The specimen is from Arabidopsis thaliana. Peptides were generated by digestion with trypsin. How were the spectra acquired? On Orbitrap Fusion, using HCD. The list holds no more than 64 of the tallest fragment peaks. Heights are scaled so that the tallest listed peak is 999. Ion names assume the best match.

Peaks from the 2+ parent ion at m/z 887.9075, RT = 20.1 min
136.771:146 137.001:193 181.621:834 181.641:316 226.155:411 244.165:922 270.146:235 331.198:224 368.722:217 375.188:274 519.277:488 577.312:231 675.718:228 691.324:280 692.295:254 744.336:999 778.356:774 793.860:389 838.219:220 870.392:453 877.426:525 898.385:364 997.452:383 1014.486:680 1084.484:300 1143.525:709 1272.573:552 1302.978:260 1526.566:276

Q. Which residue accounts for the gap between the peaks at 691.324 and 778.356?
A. The match is serine (S): gap 87.032, residue mass 87.032.

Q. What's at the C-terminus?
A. Lysine (K).

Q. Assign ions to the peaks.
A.
y2 +PK	244.165
y3 +S	331.198
y5 +TS	519.277
y7 +GD	691.324
y8 +S	778.356
y9 +V	877.426
y10 +H	1014.486
y11 +E	1143.525
y12 +E	1272.573
y14^2 +SQ	744.336
y15^2 +V	793.860
b4	375.188
b8	898.385
b9 +V	997.452
b10 +S	1084.484
y2-H2O	226.155
y13-NH3^2	692.295
b3-H2O	270.146
a8	870.392

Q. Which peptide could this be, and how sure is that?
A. STVSQEEHVSGDTSSPK
Certainty: 0.99

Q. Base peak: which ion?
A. That's y14^2 at m/z 744.336, in other words the last 14 residues (SQEEHVSGDTSSPK), charge 2+.